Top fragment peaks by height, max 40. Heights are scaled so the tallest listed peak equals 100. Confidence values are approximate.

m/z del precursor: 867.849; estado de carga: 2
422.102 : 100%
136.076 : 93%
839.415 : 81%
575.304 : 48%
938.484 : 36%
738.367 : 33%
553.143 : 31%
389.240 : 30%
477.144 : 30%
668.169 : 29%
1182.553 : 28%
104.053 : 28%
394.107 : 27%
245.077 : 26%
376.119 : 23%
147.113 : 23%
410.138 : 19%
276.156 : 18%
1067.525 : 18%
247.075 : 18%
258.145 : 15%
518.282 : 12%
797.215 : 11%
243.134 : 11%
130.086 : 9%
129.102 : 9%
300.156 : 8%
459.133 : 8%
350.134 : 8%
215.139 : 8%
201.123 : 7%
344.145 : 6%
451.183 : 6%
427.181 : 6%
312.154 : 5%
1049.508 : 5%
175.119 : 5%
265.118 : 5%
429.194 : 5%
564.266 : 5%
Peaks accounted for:
ion	m/z
y1	147.113
y2	276.156
y3	389.240
y4	518.282
y5	575.304
y6	738.367
y7	839.415
y8	938.484
y9	1067.525
y10	1182.553
b3	422.102
b4	553.143
b5	668.169
b6	797.215
y1-H2O	129.102
y1-NH3	130.086
y2-H2O	258.145
y9-H2O	1049.508
a3	394.107
internal VT	201.123
internal EL-CO	215.139
internal EL	243.134
internal DE	245.077
internal MD	247.075
internal TY	265.118
internal GEL	300.156
internal DEV	344.145
internal YGE	350.134
internal MDE	376.119
internal DYM	410.138
internal TYGE	451.183
immonium M	104.053
immonium Y	136.076
Shortlist:
1. C[+39.9949]DYMDEVTYGELEK | 70%
Precursor neutral mass: 1733.683 Da

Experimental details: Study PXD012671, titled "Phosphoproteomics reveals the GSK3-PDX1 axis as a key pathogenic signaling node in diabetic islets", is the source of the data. The study's record names Homo sapiens and Mus musculus. Experimental condition: material: pancreatic islets. Proteins were subjected to digestion with trypsin. Peptides were fragmented with HCD and the spectra were recorded on Q Exactive.